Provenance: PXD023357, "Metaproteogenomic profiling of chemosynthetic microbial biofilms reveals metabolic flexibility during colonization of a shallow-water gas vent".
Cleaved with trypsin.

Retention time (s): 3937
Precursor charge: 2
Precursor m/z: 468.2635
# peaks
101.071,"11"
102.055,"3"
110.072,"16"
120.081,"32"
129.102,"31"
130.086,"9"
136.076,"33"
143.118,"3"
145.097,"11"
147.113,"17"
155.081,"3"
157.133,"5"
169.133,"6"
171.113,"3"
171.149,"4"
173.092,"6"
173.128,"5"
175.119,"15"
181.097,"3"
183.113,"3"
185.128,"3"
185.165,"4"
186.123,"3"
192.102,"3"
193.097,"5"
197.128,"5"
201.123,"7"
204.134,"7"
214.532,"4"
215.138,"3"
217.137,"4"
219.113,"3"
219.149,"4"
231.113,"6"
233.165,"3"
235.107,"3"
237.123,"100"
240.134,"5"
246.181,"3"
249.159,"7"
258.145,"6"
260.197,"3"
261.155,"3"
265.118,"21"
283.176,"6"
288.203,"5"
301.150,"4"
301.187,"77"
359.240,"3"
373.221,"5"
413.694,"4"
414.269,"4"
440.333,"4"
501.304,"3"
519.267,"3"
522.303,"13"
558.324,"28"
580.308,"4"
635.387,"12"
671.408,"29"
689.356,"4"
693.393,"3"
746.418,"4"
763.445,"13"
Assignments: a2 = 237.123; y3 = 301.187; imm(Y) = 136.076; y1-18 = 129.102; y7 = 671.408; y6 = 558.324; b2 = 265.118; y1 = 147.113; y1-17 = 130.086; y2 = 204.134; int. SL = 201.123; y3-18 = 283.176; int. IGS = 258.145; int. IGS-18 = 240.134; int. SL-28 = 173.128; y4 = 414.269; y2-18 = 186.123; int. IG-28 = 143.118; int. IG = 171.113; int. SL-18 = 183.113; int. PG = 155.081; y5 = 501.304
Proposed sequence: TYIGSLPGK - 99%
Modified residues: none; Formula: C43H70N10O13; Calculated monoisotopic mass: 934.5124 Da; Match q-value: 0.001; Measured neutral mass: 934.512 Da; Order not fixed by the main ion series: T1-Y2